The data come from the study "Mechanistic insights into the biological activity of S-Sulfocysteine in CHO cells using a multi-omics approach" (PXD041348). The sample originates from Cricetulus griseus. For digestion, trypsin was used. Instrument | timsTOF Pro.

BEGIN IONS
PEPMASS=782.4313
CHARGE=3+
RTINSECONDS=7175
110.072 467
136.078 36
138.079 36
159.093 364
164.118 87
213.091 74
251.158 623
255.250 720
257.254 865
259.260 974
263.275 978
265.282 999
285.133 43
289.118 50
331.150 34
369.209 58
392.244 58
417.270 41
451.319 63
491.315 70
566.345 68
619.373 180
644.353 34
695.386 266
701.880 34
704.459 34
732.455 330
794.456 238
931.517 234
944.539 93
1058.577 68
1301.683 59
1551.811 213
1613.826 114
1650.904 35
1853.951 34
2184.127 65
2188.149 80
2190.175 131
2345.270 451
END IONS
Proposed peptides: {"[TMTpro]-SVQLPDGGWGLHVEDK[TMTpro]": "secure, 99%"}
Modified residues: a TMTpro tag on the N-terminus and a TMTpro tag on K16
Formula: C93[13C]14H167N23[15N]4O31
Calculated mass: 2344.2672 Da
Matched intensity: 37%
Bond coverage: 12 of 15
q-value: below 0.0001
Protein: Terpene cyclase/mutase family member (Lss, G3H8Y0)
Order taken from the database: P5-D6, W9-G10
Annotation: 451.32: y1, 566.35: y2, 695.39: y3, 794.46: y4, 931.52: y5, 644.35: y8++, 1613.83: y12, 392.24: b1, 491.32: b2, 619.37: b3, 732.46: b4, 944.54: b6, 1058.58: b8, 1301.68: b10, 1551.81: b12, 1650.90: b13, 704.46: a4, 2345.27: precursor, 110.07: imm H, 159.09: imm W